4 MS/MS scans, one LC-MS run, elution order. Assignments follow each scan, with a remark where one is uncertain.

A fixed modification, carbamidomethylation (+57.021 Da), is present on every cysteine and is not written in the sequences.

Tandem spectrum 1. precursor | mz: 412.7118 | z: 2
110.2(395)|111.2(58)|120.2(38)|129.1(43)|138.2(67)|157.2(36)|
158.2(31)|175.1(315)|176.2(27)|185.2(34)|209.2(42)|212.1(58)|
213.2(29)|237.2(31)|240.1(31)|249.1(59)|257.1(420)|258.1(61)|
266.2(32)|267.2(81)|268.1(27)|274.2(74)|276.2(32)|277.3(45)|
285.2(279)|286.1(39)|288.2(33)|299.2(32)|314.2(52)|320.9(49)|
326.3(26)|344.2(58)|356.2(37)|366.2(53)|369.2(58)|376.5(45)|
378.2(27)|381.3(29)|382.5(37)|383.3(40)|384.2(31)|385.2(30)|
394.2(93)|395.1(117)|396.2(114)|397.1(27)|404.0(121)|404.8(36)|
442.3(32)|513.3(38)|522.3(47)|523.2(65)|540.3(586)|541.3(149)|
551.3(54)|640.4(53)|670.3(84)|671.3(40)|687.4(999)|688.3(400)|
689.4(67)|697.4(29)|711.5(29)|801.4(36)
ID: LCPAAHR (probable)
PTMs: only the fixed ones | Explained intensity: 19%
Fragment ions:
110.2,immonium H
157.2,y1-H2O+
175.1,y1+
274.2,b2+
366.2,y3-NH3+
383.3,y3+
404.0,p-H2O++
442.3,b4+
513.3,b5+
551.3,y5+

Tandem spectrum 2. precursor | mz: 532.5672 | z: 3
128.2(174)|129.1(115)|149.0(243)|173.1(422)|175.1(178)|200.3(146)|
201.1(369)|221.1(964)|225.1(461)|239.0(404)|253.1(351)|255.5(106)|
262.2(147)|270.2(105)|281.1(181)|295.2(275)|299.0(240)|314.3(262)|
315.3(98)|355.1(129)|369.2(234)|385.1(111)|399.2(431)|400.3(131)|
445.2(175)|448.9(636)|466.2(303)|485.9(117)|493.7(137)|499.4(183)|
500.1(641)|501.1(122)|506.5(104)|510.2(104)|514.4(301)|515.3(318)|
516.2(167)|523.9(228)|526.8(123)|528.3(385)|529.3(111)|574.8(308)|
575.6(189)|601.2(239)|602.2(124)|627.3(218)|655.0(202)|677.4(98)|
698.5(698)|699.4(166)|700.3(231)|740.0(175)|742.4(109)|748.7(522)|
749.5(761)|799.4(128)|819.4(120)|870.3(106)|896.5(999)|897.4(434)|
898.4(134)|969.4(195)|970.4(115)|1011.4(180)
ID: VTSCHDPGDVEHSR (secure)
PTMs: only the fixed ones | Explained intensity: 48%
Fragment ions:
173.1,a2+
175.1,y1+
200.3,y3++
201.1,b2+
262.2,y2+
270.2,b3-H2O+
314.3,y5++
399.2,y3+
448.9,y8++
466.2,y12+++
506.5,y9++
510.2,y4-H2O+
526.8,p-H2O+++
528.3,y4+
529.3,y4+ 13C
574.8,y10++
627.3,y5+
655.0,y11++
698.5,y12++
700.3,b6+
742.4,y6+
748.7,y13++
799.4,y7+
896.5,y8+
897.4,y8+ 13C
969.4,b9+
970.4,b9+ 13C
1011.4,y9+

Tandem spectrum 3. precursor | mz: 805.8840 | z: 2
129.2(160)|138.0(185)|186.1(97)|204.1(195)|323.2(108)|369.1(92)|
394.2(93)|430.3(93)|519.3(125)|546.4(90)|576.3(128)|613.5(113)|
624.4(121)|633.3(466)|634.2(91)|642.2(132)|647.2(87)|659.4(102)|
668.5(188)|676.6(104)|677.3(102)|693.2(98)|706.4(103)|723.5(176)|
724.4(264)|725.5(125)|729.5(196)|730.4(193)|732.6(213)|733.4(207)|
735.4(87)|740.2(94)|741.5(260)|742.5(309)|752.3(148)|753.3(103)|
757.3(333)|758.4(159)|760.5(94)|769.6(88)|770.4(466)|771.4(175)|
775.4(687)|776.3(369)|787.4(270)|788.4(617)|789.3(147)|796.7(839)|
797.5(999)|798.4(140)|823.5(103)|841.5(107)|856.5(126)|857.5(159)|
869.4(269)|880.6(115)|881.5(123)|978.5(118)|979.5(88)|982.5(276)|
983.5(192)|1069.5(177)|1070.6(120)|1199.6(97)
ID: QDGEGALAAPEAEPAGK (uncertain)
Fragment ions:
186.1,y2-H2O+
204.1,y2+
430.3,b4+
724.4,b8-H2O+
725.5,b8-H2O+ 13C
742.5,b8+
796.7,p-H2O++
869.4,y9+

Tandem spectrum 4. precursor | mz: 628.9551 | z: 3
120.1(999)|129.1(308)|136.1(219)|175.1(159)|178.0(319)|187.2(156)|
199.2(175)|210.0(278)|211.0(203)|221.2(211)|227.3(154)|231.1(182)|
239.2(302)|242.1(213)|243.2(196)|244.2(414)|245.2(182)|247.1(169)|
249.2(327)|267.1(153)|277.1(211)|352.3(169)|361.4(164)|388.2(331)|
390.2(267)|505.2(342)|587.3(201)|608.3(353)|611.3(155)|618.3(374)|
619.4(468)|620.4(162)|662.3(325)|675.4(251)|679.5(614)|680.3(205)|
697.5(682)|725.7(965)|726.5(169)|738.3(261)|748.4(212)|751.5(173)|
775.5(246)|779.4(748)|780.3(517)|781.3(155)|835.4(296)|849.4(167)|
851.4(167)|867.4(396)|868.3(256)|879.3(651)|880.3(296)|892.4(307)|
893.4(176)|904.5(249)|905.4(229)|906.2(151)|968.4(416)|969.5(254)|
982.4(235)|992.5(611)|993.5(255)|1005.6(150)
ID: QTTAM(+15.99)VMRGNCSFHTK (outside chance); QTTAMVM(+15.99)RGNCSFHTK (outside chance)
Fragment ions (top candidate):
120.1,immonium F
129.1,y1-H2O+
231.1,y2-NH3+
390.2,y6++ or b7++
619.4,y5+ or y10++
779.4,y6+ or b7+
879.3,y15++
992.5,b9+
993.5,b9+ 13C

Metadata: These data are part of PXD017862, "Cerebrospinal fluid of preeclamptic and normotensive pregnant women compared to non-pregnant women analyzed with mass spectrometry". The origin of the sample is Homo sapiens. The study asks whether pregnancy-related proteins in cerebrospinal fluid are associated with preeclampsia. CSF collected at spinal anesthesia from preeclamptic women, normotensive pregnant women and non-pregnant women was compared by label-free proteomics. The sample: material: cerebrospinal fluid; clinical group: preeclampsia. The digesting enzyme was trypsin. Source instrument: Orbitrap Fusion Lumos. MS2 resolution: low (0.5 m/z tolerance).